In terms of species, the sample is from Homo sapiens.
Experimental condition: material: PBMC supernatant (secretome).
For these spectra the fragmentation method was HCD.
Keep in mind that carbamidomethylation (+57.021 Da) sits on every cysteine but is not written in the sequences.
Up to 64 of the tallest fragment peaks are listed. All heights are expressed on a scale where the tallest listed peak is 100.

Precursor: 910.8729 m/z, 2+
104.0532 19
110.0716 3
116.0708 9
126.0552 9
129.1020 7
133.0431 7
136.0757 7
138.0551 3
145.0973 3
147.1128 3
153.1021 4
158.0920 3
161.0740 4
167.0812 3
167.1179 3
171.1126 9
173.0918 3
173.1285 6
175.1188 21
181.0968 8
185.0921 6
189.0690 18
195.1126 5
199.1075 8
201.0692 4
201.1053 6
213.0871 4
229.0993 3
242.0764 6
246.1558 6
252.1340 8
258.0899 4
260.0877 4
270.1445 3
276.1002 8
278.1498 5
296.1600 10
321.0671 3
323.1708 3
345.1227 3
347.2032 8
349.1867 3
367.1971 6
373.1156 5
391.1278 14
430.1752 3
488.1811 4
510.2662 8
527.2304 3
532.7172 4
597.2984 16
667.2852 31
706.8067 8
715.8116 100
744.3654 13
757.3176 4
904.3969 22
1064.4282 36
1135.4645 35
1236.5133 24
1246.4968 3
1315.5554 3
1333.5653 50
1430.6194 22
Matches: {"MGSDPPTACCFSYTAR": "confident, 99%"}
Modified residues: only the fixed ones; Elemental formula: C75H113N21O26S3; Error: -0.8 ppm; Matched intensity: 90%; Bonds covered: 14 of 15; Observed mass: 1819.731 Da; Stretches of unproven order: M1-G2
Fragment annotation: 104.0532 [imm(M)] | 133.0431 [imm(C(cam))] | 136.0757 [imm(Y)] | 145.0973 [int(TA-CO)] | 158.0920 [y1-NH3] | 161.0740 [a2] | 167.1179 [int(PP-CO)] | 171.1126 [int(PT-CO)] | 173.0918 [int(TA)] | 175.1188 [y1] | 181.0968 [int(PT-H2O)] | 185.0921 [int(DP-CO)] | 189.0690 [b2] | 195.1126 [int(PP)] | 199.1075 [int(PT)] | 213.0871 [int(DP)] | 242.0764 [int(GSD-H2O)] | 246.1558 [y2] | 252.1340 [int(PTA-H2O)] | 258.0899 [b3-H2O] | 260.0877 [int(GSD)] | 270.1445 [int(PTA)] | 276.1002 [b3] | 278.1498 [int(PPT-H2O)] | 296.1600 [int(PPT)] | 321.0671 [int(CC)] | 347.2032 [y3] | 367.1971 [int(PPTA)] | 373.1156 [b4-H2O] | 391.1278 [b4] | 430.1752 [int(PTAC)] | 488.1811 [b5] | 510.2662 [y4] | 527.2304 [int(PPTAC)] | 532.7172 [y8 2+] | 597.2984 [y5] | 667.2852 [y11 2+] | 706.8067 [y12-H2O 2+] | 715.8116 [y12 2+] | 744.3654 [y6] | 757.3176 [b8] | 904.3969 [y7] | 1064.4282 [y8] | 1135.4645 [y9] | 1236.5133 [y10] | 1315.5554 [y11-H2O] | 1333.5653 [y11] | 1430.6194 [y12]